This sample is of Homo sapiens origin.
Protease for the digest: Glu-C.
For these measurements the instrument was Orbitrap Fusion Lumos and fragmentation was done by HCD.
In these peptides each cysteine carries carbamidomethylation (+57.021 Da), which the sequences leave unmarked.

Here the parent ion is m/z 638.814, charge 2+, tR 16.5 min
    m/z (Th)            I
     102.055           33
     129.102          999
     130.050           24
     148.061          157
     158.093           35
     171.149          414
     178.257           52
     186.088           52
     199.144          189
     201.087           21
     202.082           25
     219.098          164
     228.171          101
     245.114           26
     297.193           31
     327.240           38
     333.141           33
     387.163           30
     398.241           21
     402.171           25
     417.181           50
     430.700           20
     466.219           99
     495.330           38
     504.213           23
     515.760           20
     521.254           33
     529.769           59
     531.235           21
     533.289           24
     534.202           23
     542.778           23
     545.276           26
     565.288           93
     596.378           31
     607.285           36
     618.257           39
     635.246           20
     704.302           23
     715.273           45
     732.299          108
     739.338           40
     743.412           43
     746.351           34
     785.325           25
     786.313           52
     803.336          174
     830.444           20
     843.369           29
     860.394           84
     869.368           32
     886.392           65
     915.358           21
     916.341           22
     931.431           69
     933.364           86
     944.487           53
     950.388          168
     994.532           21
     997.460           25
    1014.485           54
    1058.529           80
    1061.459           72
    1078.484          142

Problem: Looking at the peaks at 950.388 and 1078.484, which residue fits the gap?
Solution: The gap comes to 128.096. The residue that fits is lysine (K), residue mass 128.095.

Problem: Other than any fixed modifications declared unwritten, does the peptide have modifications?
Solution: Yes, the peptide bears oxidation on M7.

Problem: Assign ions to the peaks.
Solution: 148.061 is y1 +E, 219.098 is y2 +A, 333.141 is y3 +N, 950.388 is y9, 1078.484 is y10 +K, 199.144 is b2 +VV, 327.240 is b3 +K, 495.330 is b5 +PA, 596.378 is b6 +T, 743.412 is b7 +M[+15.9949], 830.444 is b8 +S, 944.487 is b9 +N, 1058.529 is b10 +N, 529.769 is b10 2+, 565.288 is b11 2+ +A, 130.050 is y1-H2O, 201.087 is y2-H2O, 886.392 is y9-CH4SO, 933.364 is y9-NH3, 1014.485 is y10-CH4SO, 1061.459 is y10-NH3, 531.235 is y10-NH3 2+, 994.532 is b10-CH4SO, 521.254 is b10-NH3 2+, 171.149 is a2, 158.093 is int. NA-CO, 186.088 is int. NA, 202.082 is int. SN, 228.171 is int. VK, 297.193 is int. KPA, 387.163 is int. SNNA, 398.241 is int. KPAT, 417.181 is int. PATM[+15.9949], 504.213 is int. PATM[+15.9949]S, 618.257 is int. PATM[+15.9949]SN, 102.055 is E immonium

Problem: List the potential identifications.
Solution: VVKPATM[+15.9949]SNNAE
Match confidence: 99%

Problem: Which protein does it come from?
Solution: Glutamyl endopeptidase (sspA, P0C1U8, Staphylococcus aureus), residues 179 to 190.

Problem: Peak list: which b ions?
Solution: b2, b3, b5, b6, b7, b8, b9, b10 and b11.

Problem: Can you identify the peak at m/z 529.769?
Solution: The identity of the m/z 529.769 peak is b10 2+: the first 10 residues (VVKPATMSNN), charge 2+.

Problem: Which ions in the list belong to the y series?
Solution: y1, y2, y3, y9 and y10.